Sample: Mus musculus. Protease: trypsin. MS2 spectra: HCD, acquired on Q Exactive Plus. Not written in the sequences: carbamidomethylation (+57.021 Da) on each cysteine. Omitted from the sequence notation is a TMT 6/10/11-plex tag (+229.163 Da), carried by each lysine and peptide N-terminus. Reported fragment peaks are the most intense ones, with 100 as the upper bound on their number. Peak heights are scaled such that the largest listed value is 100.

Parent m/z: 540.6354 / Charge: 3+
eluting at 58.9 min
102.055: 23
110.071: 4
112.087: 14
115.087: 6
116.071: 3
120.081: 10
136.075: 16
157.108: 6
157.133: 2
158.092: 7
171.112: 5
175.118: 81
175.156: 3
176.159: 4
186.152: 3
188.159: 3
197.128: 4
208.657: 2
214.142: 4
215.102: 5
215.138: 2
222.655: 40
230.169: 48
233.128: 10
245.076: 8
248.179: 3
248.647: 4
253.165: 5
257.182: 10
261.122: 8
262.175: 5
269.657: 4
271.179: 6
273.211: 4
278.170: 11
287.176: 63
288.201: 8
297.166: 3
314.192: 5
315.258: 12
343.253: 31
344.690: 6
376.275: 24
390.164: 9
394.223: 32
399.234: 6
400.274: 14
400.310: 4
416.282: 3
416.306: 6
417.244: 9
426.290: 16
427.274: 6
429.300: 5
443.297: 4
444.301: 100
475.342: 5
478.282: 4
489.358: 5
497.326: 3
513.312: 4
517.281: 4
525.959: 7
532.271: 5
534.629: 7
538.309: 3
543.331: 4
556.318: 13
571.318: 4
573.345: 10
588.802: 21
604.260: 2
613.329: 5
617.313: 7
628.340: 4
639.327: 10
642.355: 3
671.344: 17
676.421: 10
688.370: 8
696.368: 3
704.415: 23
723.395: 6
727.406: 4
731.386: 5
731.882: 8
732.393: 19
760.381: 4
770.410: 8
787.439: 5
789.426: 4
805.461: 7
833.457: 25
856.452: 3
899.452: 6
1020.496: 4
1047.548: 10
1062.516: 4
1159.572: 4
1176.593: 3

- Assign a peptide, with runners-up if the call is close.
  * LTPYEVDELRR: very strong

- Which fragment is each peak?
  102.055: immonium E | 112.087: immonium R-NH3 | 136.075: immonium Y | 157.108: y1-H2O+ | 158.092: y1-NH3+ | 175.118: y1+ | 214.142: y3-NH3++ | 215.102: int VD | 222.655: y3++ | 230.169: intact tag | 233.128: int PY-CO | 245.076: int DE | 261.122: int PY | 278.170: y4-H2O++ | 287.176: y4++ | 314.192: y2-NH3+ | 315.258: a1+ | 343.253: b1+ | 344.690: y5++ | 390.164: int PYE | 394.223: y6++ | 399.234: int ELR | 416.306: a2+ | 426.290: b2-H2O+ | 427.274: y3-NH3+ | 444.301: b2+ | 534.629: precursor-H2O+++ | 556.318: y4-NH3+ | 573.345: y4+ | 588.802: y9++ | 604.260: int PYEVD | 639.327: y10++ | 671.344: y5-NH3+ | 676.421: a4+ | 688.370: y5+ | 704.415: b4+ | 723.395: b10++ | 770.410: y6-NH3+ | 787.439: y6+ | 805.461: a5+ | 833.457: b5+ | 899.452: y7-NH3+ | 1047.548: b7+ | 1062.516: y8-NH3+ | 1159.572: y9-NH3+ | 1176.593: b8+

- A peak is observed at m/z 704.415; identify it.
  Peak m/z 704.415 -> b4+: the first 4 residues (LTPY), charge 1+.

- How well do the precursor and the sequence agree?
  Calculated m/z 540.6367 implies an error of -2.3 ppm.